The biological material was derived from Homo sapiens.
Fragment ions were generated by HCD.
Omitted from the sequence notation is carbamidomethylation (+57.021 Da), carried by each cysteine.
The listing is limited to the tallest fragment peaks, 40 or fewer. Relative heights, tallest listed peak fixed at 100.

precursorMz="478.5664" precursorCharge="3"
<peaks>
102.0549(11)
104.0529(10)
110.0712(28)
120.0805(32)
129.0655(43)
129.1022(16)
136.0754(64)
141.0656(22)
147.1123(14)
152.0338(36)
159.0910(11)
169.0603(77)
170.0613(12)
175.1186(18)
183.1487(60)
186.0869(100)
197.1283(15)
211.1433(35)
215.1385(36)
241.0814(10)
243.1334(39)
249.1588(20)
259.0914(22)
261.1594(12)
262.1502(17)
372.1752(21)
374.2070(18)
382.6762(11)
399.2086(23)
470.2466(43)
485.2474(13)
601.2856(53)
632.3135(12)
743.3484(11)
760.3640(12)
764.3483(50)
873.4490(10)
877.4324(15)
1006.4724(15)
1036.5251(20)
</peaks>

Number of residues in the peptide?
12 residues.

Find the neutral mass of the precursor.
1432.677 Da, obtained as 3 × (m/z − 1.00728).

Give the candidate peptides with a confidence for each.
#1 GQLEELYMAHSR: very strong

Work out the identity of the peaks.
102.0549: imm. E | 104.0529: imm. M | 110.0712: imm. H | 136.0754: imm. Y | 169.0603: b2-NH3 | 170.0613: b2-NH3 M+1 | 175.1186: y1 | 186.0869: b2 | 215.1385: LE-CO internal | 241.0814: EE-H2O internal | 243.1334: LE internal | 259.0914: EE internal | 262.1502: y2 | 372.1752: LEE internal | 382.6762: y6^2+ | 399.2086: y3 | 470.2466: y4 | 601.2856: y5 | 764.3483: y6 | 877.4324: y7 | 1006.4724: y8

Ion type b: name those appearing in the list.
b2.

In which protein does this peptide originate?
Nucleolar MIF4G domain-containing protein 1 (NOM1, Q5C9Z4), residues 382 to 393.